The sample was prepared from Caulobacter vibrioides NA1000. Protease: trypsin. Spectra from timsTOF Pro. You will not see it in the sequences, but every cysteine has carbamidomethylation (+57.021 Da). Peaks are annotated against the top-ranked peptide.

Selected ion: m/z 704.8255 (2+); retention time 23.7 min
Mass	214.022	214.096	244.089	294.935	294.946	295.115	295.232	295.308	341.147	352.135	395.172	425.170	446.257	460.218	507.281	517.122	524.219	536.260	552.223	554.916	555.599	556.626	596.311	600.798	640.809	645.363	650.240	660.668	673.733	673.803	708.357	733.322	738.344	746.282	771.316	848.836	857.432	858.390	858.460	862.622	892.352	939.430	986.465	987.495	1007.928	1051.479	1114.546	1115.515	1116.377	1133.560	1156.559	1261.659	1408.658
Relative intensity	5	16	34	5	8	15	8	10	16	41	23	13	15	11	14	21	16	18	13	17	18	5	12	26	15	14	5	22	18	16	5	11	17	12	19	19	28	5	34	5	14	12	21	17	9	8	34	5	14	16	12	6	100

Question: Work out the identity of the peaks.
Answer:
446.257,y4
645.363,y6
857.432,y8
986.465,y9
1114.546,y11
295.115,b2
352.135,b3
552.223,b5
892.352,b8
746.282,b7-H2O
524.219,a5
1408.658,p
341.147,internal PDQ
596.311,internal PDQAAI

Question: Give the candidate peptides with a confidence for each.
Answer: FM[+15.9949]GAEPDQAAIDK
Reliability: very high, 99%
Other possibilities: n/a

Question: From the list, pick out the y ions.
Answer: y4, y6, y8, y9 and y11.

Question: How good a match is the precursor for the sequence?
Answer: Using the theoretical m/z of 704.8243, one obtains an error of +1.7 ppm.

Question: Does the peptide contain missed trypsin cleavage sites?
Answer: Zero.